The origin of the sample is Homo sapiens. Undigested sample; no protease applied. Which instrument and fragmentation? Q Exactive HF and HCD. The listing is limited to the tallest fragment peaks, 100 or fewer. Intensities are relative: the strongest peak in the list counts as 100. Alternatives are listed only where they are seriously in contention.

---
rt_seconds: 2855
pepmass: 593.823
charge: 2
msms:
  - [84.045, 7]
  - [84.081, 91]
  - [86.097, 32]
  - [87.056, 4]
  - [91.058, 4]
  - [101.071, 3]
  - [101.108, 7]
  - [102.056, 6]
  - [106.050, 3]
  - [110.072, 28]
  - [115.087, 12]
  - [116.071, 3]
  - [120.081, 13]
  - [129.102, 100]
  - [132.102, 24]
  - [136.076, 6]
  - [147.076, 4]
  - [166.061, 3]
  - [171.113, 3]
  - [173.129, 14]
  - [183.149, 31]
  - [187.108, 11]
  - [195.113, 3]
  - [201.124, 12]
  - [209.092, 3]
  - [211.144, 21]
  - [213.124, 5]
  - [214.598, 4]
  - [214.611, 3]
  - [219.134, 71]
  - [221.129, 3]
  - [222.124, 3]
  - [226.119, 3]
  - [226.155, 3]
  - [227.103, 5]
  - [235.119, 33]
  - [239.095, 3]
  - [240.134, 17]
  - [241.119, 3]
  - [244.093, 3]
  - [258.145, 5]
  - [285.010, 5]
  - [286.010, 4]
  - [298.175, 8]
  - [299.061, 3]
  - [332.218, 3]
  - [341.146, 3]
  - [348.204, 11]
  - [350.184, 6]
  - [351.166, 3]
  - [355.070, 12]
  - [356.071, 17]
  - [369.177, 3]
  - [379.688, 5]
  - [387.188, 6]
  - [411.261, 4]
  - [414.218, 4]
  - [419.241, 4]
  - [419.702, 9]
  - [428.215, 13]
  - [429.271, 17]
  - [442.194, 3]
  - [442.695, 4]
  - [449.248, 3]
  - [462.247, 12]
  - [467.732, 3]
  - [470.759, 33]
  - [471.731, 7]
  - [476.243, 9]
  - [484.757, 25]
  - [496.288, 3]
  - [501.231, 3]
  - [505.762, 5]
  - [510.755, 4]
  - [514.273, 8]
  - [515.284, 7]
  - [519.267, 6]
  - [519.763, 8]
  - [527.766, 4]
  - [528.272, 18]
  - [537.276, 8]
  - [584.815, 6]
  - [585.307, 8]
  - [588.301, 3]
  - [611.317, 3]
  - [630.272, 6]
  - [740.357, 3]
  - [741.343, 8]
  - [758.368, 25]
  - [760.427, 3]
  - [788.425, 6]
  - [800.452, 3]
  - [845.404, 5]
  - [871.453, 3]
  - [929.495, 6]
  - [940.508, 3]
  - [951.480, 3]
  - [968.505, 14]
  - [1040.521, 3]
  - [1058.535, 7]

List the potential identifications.
KEEKNEPLSL (99%)

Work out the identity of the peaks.
y1 = 132.102 | y2 = 219.134 | y3 = 332.218 | y4 = 429.271 | y7 = 800.452 | y8 = 929.495 | y9 = 1058.535 | b2 = 258.145 | b3 = 387.188 | b4 = 515.284 | b6 = 758.368 | b6^2 = 379.688 | b7^2 = 428.215 | b8 = 968.505 | b8^2 = 484.757 | b9^2 = 528.272 | y2-H2O = 201.124 | y4-H2O = 411.261 | y9-H2O = 1040.521 | b2-H2O = 240.134 | b2-NH3 = 241.119 | b3-H2O = 369.177 | b5-H2O = 611.317 | b6-H2O = 740.357 | b6-NH3 = 741.343 | b7-NH3^2 = 419.702 | b8-NH3 = 951.480 | b8-NH3^2 = 476.243 | b9-H2O^2 = 519.267 | b9-NH3^2 = 519.763 | a1 = 101.108 | a8 = 940.508 | prec-H2O^2 = 584.815 | prec-NH3^2 = 585.307 | int. PLS = 298.175 | int. NEP = 341.146 | int. EEKN = 501.231 | Imm-E-H2O = 84.045 | Imm-K-NH3 = 84.081 | Imm-L/I = 86.097 | Imm-N = 87.056 | Imm-E = 102.056

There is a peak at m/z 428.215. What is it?
Ion: b7^2. m/z: 428.215. Corresponds to the first 7 residues (KEEKNEP), charge 2+.

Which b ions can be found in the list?
b2, b3, b4, b6, b7, b8 and b9.

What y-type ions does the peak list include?
y1, y2, y3, y4, y7, y8 and y9.

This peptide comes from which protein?
Gem-associated protein 5 (GEMIN5, Q8TEQ6), residues 1422 to 1431.